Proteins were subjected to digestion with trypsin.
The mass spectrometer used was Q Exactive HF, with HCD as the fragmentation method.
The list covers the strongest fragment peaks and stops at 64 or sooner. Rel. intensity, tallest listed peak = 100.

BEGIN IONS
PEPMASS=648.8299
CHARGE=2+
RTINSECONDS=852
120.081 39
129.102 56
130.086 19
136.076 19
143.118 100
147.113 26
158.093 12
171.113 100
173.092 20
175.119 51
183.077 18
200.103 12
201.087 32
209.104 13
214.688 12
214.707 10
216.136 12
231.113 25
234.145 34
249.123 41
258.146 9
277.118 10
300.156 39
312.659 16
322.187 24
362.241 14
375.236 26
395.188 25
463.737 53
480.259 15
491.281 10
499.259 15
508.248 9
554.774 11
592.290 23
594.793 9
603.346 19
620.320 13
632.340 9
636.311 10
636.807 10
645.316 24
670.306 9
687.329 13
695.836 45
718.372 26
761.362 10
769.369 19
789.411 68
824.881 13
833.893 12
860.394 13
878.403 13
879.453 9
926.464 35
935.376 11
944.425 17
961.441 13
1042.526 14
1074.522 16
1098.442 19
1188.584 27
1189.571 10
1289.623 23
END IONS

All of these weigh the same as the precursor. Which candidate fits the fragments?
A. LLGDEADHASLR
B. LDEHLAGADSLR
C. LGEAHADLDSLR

C, which is LGEAHADLDSLR. Count of matched b and y ions: 3 for A, 3 for B and 12 for C.

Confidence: 99%
Peak identities:
- b2, 171.113
- a2, 143.118
- y7, 789.411
- y8^2+, 463.737
- y1, 175.119
- b3, 300.156
- y8, 926.464
- y6, 718.372
- y3, 375.236
- y11^2+, 592.290
- y5, 603.346
- a5, 480.259
- y9^2+, 499.259
- y1-NH3, 158.093
- y10-H2O^2+, 554.774
- b5, 508.248